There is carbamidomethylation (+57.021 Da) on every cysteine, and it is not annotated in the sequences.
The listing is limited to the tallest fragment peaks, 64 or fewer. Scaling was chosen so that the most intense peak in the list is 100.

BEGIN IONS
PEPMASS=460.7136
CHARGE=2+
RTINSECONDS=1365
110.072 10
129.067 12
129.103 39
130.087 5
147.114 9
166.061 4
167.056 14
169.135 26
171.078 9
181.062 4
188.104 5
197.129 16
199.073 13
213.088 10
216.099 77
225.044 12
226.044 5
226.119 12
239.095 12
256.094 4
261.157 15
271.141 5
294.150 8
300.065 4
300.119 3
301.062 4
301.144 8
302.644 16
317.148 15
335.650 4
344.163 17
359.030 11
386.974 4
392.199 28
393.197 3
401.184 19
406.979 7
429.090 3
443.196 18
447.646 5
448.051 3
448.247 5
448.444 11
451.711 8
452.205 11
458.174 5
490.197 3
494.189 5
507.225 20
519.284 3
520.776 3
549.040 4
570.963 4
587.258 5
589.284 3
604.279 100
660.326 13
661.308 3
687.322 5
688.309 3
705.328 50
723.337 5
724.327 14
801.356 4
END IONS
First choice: TNTPDMNK - 99%
Explained intensity: 60% | Protein match: G2 and S phase-expressed protein 1 (GTSE1, Q9NYZ3) | Protein positions: 694-701 | Order not fixed by the main ion series: T1-N2
Marked peaks: [(129.103, "y1-H2O"), (130.087, "y1-NH3"), (147.114, "y1"), (188.104, "a2"), (199.073, "b2-NH3"), (213.088, "internal-PD"), (216.099, "b2"), (261.157, "y2"), (300.119, "b3-NH3"), (302.644, "y5++"), (317.148, "b3"), (344.163, "y6-H2O++"), (392.199, "y3"), (401.184, "y7-H2O++"), (451.711, "prec-H2O++"), (458.174, "internal-PDMN"), (490.197, "y4-NH3"), (507.225, "y4"), (587.258, "y5-NH3"), (604.279, "y5"), (687.322, "y6-H2O"), (705.328, "y6"), (801.356, "y7-H2O")]

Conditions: Sample organism: Homo sapiens. Peptides were fragmented with HCD.